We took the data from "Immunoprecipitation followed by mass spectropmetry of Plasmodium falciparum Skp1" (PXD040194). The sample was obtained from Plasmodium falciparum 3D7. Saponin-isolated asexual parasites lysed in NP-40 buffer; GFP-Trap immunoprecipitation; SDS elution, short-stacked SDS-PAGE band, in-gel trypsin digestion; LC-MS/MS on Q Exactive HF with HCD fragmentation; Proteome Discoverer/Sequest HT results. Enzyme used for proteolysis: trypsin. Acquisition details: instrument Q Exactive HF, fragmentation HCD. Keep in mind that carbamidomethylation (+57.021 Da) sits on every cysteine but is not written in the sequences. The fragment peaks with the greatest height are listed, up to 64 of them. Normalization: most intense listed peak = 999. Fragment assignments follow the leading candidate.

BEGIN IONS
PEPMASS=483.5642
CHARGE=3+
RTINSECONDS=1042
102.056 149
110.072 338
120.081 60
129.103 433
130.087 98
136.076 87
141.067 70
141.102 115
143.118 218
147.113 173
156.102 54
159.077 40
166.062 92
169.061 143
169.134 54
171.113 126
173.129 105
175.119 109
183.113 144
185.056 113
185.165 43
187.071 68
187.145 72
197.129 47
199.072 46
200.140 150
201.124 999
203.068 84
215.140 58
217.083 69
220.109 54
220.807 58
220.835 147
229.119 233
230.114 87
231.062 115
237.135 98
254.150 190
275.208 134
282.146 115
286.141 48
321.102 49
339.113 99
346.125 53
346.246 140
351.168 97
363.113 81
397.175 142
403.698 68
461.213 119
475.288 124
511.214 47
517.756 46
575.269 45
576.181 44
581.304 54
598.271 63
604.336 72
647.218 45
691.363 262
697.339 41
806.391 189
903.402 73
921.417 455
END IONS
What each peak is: 147.113: y1 | 275.208: y2 | 346.246: y3 | 475.288: y4 | 604.336: y5 | 691.363: y6 | 806.391: y7 | 403.698: y7²⁺ | 921.417: y8 | 461.213: y8²⁺ | 517.756: y9²⁺ | 575.269: y10²⁺ | 187.071: b2 | 129.103: y1-H2O | 130.087: y1-NH3 | 903.402: y8-H2O | 169.061: b2-H2O | 282.146: b3-H2O | 397.175: b4-H2O | 102.056: a1 | 159.077: a2 | 286.141: internal-GLD | 346.125: internal-SEE
Assignment: EGLDIDDSEEAKK
Probability correct: 0.99
Chemical formula: C59H97N15O27; Monoisotopic mass: 1447.6678 Da; Precursor mass error: +2.0 ppm; Species: Plasmodium falciparum; Precursor neutral mass: 1447.671 Da; Residues the ladder does not order: E1-G2